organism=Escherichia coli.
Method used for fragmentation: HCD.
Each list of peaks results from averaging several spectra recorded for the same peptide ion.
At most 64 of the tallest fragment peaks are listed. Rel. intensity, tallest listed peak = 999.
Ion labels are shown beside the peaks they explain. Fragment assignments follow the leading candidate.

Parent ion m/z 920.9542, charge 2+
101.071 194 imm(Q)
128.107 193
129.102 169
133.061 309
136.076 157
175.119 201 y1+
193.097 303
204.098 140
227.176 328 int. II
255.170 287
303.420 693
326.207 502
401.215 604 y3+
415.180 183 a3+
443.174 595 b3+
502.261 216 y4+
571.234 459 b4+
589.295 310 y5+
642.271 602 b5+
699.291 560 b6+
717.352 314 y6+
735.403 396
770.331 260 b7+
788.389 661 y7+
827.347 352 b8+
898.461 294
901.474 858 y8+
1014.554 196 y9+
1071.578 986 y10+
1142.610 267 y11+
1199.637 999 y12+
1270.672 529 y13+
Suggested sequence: C[Pyro-carbamidomethyl]WIQAGAGIIAQSTPER
Confidence: confident
Next best: none close
PTMs: cyclised carbamidomethylation on C1
Theoretical neutral mass: 1839.8938 Da